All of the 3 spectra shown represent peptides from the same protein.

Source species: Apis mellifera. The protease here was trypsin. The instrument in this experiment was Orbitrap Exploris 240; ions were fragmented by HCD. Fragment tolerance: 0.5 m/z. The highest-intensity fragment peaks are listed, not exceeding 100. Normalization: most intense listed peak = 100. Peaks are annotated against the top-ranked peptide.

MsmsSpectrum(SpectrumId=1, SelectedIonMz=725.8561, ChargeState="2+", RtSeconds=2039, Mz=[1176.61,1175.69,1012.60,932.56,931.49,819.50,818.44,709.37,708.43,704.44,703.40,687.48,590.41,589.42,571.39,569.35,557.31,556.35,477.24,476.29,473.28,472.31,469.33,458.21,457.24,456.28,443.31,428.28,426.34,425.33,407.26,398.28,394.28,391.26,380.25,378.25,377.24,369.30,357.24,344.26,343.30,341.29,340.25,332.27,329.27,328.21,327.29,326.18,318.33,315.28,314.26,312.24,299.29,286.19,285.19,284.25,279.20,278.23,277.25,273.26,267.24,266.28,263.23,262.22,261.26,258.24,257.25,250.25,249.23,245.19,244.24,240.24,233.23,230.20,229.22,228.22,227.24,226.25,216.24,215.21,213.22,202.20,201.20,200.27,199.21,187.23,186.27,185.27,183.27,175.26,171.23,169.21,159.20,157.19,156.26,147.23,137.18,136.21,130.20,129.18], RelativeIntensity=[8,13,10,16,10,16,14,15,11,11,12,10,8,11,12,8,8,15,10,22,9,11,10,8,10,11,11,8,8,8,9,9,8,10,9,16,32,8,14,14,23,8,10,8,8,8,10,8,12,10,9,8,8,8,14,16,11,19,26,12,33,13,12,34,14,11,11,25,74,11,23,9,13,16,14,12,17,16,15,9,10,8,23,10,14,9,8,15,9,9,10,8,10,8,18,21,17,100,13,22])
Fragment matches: 147.23 is y1 +K, 262.22 is y2 +D, 377.24 is y3 +D, 476.29 is y4 +V, 589.42 is y5 +L, 703.40 is y6 +N, 818.44 is y7 +D, 931.49 is y8 +L, 277.25 is b2 +LY, 391.26 is b3 +N, 129.18 is y1-H2O, 244.24 is y2-H2O, 571.39 is y5-H2O, 249.23 is a2, 136.21 is immonium Y
ID: LYNELDNLVDDK (99%)

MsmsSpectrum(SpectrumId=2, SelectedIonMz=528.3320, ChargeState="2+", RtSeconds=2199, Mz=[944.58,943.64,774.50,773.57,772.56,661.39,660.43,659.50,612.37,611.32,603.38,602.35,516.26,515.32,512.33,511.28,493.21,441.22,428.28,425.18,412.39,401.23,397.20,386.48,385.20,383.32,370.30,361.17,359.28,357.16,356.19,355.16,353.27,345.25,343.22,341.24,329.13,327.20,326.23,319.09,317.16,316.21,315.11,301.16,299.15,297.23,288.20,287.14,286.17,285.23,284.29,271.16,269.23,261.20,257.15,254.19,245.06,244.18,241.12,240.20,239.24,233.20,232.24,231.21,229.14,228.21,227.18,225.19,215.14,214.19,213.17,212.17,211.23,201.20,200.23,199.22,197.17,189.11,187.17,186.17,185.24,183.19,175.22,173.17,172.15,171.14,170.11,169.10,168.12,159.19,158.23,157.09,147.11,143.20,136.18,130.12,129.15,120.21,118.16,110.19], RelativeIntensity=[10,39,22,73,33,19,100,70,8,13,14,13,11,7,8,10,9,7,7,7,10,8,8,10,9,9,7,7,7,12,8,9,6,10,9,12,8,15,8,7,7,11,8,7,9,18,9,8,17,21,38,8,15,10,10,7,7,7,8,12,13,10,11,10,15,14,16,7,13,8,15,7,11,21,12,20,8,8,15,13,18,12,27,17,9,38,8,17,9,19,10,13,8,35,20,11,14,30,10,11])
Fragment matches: 175.22 is y1 +R, 232.24 is y2 +G, 345.25 is y3 +I, 515.32 is y5 +GL, 602.35 is y6 +S, 659.50 is y7 +G, 772.56 is y8 +I, 171.14 is b2 +IG, 284.29 is b3 +I, 143.20 is a2
ID: IGIIGSGLIGR (99%)

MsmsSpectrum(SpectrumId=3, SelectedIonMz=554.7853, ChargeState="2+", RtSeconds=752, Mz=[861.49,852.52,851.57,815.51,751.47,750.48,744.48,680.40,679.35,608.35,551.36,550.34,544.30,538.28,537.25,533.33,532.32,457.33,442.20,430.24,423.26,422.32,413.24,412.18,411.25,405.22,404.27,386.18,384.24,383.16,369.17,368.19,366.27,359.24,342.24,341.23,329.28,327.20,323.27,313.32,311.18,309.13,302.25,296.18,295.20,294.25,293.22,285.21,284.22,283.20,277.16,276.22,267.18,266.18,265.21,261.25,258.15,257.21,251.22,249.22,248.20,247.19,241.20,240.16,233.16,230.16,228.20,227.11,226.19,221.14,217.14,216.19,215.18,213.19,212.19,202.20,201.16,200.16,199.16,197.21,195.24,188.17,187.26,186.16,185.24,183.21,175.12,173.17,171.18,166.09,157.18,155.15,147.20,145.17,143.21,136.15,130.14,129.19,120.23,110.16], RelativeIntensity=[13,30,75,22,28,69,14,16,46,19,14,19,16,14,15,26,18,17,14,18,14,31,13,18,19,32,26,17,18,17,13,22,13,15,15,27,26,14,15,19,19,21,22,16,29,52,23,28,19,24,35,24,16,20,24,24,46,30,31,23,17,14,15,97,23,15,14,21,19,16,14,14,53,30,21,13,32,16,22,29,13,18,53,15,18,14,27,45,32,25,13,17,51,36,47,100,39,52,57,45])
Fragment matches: 147.20 is y1 +K, 294.25 is y2 +F, 422.32 is y3 +Q, 550.34 is y4 +Q, 679.35 is y5 +E, 750.48 is y6 +A, 851.57 is y7 +T, 145.17 is b2 +GS, 258.15 is b3 +L, 359.24 is b4 +T, 430.24 is b5 +A, 815.51 is b8 +EQQ, 129.19 is y1-H2O, 276.22 is y2-H2O, 404.27 is y3-H2O, 532.32 is y4-H2O, 533.33 is y4-NH3, 240.16 is b3-H2O, 341.23 is b4-H2O, 230.16 is a3, 120.23 is immonium F, 680.40 is y5 isotope, 751.47 is y6 isotope, 852.52 is y7 isotope
ID: GSLTAEQQFK (99%)

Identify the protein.
Lambda crystallin-like protein (406119, A0A7M6UCJ0).

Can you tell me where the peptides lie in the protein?
IGIIGSGLIGR (8-18), GSLTAEQQFK (63-72), LYNELDNLVDDK (104-115).

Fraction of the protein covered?
That is 33 of 317 residues, so 10%.